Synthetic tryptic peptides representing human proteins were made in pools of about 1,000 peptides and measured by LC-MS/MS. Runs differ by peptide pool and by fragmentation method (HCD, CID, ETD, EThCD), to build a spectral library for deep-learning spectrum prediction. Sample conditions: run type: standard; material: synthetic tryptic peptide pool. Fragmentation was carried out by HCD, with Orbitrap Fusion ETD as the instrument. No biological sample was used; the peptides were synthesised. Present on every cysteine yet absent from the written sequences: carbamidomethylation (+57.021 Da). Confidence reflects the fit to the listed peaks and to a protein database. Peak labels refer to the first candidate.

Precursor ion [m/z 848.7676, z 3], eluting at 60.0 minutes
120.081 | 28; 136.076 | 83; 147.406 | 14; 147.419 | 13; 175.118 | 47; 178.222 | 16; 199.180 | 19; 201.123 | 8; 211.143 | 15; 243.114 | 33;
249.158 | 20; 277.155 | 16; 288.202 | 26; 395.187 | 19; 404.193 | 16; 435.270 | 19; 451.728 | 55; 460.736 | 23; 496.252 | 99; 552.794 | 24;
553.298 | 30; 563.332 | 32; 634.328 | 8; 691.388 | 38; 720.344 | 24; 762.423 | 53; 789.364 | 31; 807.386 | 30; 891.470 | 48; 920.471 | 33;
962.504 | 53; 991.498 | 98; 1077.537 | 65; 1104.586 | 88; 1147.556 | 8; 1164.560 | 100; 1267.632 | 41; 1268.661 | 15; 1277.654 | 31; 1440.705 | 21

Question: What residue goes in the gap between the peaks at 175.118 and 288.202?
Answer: Gap 113.084: leucine or isoleucine (L/I), residue mass 113.084.

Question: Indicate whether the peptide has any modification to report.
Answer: No, there is none to report.

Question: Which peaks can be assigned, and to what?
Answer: {"120.081": "Imm-F", "136.076": "Imm-Y", "175.118": "y1", "201.123": "int IS", "211.143": "int PI", "249.158": "int LY-CO", "277.155": "int LY", "288.202": "y2", "395.187": "b7-H2O++", "404.193": "b7++", "435.270": "y3", "451.728": "b8-H2O++", "460.736": "b8++", "496.252": "b9++", "552.794": "b10++", "553.298": "b10++ iso1", "563.332": "y4", "634.328": "b11++", "691.388": "y5", "720.344": "b6", "762.423": "y6", "789.364": "b7-H2O", "807.386": "b7", "891.470": "y7", "920.471": "b8", "962.504": "y8", "991.498": "b9", "1077.537": "y9", "1104.586": "b10", "1164.560": "y10", "1267.632": "b11", "1277.654": "y11", "1440.705": "y12"}

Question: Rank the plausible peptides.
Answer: HWEGPISLALYLSDAEAQQFLR (99%)

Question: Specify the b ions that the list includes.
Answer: b6, b7, b8, b9, b10 and b11.

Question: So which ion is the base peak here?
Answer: The signal at m/z 1164.560 corresponds to y10, namely the last 10 residues (SDAEAQQFLR), charge 1+.

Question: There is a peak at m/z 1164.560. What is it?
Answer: The peak at m/z 1164.560 is assigned to y10, which represents the last 10 residues (SDAEAQQFLR), charge 1+.

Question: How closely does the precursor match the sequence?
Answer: Theory gives m/z 848.7676; the error is then 0.0 ppm.